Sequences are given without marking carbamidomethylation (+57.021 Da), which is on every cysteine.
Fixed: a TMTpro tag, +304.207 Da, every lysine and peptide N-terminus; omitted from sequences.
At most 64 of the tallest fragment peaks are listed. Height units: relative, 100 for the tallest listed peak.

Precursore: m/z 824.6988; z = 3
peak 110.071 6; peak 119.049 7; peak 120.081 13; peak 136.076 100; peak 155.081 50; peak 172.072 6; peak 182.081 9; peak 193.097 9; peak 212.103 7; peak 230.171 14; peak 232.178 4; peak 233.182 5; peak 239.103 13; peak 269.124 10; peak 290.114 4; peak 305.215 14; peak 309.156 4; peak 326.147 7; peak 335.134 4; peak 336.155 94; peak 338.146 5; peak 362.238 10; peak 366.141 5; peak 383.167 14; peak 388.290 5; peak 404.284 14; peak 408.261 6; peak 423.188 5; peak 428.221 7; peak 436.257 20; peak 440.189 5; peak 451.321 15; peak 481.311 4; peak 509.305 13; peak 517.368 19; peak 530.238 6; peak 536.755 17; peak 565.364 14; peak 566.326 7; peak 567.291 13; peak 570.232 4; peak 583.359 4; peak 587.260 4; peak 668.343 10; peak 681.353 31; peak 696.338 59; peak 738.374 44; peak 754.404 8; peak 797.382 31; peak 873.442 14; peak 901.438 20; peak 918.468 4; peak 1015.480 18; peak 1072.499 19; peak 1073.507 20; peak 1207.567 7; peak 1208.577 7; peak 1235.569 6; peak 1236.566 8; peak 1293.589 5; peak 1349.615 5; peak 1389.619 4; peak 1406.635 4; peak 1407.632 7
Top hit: GFGDGYNGYGGGPGGGNFGGSPGY - high
Elemental formula: C104[13C]7H147N27[15N]2O36
Explained intensity: 63%
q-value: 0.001
Neutral mass: 2471.075 Da
Peptide ends: one end was not made by the enzyme
Stretches of unproven order: P13-G20
Peak labels:
136.076	imm Y
336.155	y3
155.081	int. GP
738.374	b5
681.353	b4
1073.507	b8 isotope
901.438	b6
1072.499	b8
1015.480	b7
873.442	a6
305.215	cleaved tag
383.167	int. PGGGN
509.305	b2
120.081	imm F
239.103	y2
362.238	b1
269.124	int. GGGP
182.081	y1
1236.566	b9 isotope
1208.577	a9 isotope
566.326	b3
212.103	int. GGP
1207.567	a9
530.238	int. PGGGNF
1235.569	b9
172.072	int. NG
1349.615	b11
423.188	y4
335.134	int. GYN
481.311	a2
1406.635	b12

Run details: The origin of the sample is Homo sapiens. Sample conditions: material: cells. The enzyme used for digestion was trypsin. The fragments were produced by HCD.